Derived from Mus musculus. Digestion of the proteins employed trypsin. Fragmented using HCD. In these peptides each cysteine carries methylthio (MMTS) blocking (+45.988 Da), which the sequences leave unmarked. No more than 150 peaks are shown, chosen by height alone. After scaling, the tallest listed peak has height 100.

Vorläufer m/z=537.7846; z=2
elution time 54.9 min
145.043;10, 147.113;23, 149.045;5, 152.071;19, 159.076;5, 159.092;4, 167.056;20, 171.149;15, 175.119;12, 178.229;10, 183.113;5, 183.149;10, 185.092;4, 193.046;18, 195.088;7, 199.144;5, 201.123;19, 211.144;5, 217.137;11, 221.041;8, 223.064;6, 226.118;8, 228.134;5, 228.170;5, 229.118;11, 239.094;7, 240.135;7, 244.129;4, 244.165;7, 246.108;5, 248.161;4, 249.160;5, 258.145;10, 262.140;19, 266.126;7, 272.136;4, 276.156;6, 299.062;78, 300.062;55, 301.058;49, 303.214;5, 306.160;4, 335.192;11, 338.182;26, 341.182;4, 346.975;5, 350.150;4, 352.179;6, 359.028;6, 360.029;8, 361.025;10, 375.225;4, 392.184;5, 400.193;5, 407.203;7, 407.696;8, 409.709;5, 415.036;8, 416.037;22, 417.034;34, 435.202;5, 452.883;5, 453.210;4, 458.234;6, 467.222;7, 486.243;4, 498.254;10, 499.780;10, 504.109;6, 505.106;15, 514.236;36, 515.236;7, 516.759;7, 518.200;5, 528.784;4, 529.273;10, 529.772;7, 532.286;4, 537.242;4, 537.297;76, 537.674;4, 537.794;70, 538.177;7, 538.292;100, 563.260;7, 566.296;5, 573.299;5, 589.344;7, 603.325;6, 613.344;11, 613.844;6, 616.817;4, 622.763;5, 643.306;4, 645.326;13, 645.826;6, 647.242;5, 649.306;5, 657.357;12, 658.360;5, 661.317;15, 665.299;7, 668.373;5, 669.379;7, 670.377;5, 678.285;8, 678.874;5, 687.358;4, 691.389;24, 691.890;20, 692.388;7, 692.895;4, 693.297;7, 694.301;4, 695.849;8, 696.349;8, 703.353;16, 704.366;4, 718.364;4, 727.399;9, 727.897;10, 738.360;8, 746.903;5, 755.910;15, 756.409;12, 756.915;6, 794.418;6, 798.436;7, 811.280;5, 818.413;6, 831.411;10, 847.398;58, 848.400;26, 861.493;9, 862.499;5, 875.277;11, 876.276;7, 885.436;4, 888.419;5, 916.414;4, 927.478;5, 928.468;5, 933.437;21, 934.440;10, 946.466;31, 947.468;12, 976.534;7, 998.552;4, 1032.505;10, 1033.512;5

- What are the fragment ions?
  y1 +K 147.113
y2 +T 248.161
y3 +S 335.192
y4 +Y 498.254
y5 +Y 661.317
y6 +W 847.398
y7 +V 946.466
b2 +KV 228.170
y5-H2O 643.306
b2-NH3 211.144
precursor-H2O 2+ 528.784
precursor-NH3 2+ 529.273
Imm-W 159.092
precursor-NH3 2+ iso1 529.772
y6 iso1 848.400
y7 iso1 947.468

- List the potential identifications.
  KVWYYSTK, 99%

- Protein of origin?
  Bromodomain PHD finger transcription factor (Bptf, A2A654), residues 502 to 509.

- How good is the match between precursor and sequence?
  Against the calculated m/z of 537.7846, the error is +0.1 ppm.

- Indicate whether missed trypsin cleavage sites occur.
  Count: 1. Location: after K1.